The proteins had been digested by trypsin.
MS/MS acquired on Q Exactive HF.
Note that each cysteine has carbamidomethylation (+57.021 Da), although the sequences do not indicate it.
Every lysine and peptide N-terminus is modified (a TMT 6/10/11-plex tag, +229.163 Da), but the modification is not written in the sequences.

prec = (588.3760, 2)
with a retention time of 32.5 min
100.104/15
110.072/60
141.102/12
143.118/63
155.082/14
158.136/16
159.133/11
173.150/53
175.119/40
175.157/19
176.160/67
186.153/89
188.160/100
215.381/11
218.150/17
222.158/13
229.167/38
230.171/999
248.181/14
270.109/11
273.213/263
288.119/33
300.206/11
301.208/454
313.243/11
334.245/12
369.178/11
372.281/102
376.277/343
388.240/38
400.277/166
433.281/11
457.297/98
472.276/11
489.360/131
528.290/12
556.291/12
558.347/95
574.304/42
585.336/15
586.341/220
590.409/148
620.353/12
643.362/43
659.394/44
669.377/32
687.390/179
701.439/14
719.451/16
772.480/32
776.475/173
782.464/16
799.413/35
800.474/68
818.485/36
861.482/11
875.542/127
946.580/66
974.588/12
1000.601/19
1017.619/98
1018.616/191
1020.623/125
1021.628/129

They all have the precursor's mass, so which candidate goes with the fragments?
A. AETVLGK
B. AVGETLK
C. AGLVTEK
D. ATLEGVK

The answer is AVGETLK, option B. Per candidate, the matched b and y ions number 4 for A, 12 for B, 4 for C and 4 for D.

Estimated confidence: near certain, 99%
Fragment assignments:
376.277 y1+
489.360 y2+
590.409 y3+
719.451 y4+
776.475 y5+
875.542 y6+
301.208 b1+
400.277 b2+
457.297 b3+
586.341 b4+
687.390 b5+
800.474 b6+
701.439 y4-H2O+
669.377 b5-H2O+
782.464 b6-H2O+
273.213 a1+
372.281 a2+
558.347 a4+
659.394 a5+
772.480 a6+
270.109 internal GET-H2O
288.119 internal GET
230.171 whole tag